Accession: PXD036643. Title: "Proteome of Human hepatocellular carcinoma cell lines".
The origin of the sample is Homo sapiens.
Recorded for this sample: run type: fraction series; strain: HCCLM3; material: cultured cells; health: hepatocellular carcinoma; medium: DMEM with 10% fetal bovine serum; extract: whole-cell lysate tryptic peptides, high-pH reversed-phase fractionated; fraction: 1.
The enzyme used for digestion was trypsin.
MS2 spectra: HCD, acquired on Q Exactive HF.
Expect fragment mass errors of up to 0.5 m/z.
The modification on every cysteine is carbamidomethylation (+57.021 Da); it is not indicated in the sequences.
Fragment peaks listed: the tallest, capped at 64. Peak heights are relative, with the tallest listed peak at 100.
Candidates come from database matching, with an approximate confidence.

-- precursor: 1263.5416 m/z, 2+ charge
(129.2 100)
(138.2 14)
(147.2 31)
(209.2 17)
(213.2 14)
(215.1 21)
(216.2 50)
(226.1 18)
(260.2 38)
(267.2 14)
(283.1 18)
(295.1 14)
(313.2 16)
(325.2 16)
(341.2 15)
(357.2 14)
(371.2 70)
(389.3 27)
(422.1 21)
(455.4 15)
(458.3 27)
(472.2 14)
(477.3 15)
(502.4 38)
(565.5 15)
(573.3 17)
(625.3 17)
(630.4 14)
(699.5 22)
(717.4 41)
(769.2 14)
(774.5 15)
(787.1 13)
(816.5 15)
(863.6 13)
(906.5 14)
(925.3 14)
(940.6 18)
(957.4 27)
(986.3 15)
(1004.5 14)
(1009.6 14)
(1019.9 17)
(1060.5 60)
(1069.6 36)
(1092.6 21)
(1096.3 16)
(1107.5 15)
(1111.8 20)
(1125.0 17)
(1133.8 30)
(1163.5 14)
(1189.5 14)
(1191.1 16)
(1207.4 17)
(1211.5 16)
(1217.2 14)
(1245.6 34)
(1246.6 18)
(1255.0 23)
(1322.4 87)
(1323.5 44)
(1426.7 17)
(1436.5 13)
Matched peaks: 147.2 [y1+ +K] | 260.2 [y2+ +L] | 389.3 [y3+ +E] | 502.4 [y4+ +I] | 630.4 [y5+ +K] | 717.4 [y6+ +S] | 863.6 [y14++] | 226.1 [b2+ +(-17.03)-QN] | 283.1 [b3+ +G] | 957.4 [b9+] | 1207.4 [b11+ +YS] | 1322.4 [b12+ +D] | 1436.5 [b13+ +N] | 1069.6 [b19++] | 129.2 [y1-H2O+] | 699.5 [y6-H2O+] | 209.2 [b2-NH3+] | 1189.5 [b11-H2O+] | 1323.5 [b12+ isotope]
Peptide candidates:
1. (-17.03)-QNGSNDSDRYSDNEEDSKIELK (confident)
Formula: C101H156N30O46 | Calculated mass: 2525.0790 Da | Intensity explained: 41% | Backbone bonds with an ion: 13 of 21 | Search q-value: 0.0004 | Neutral mass: 2525.069 Da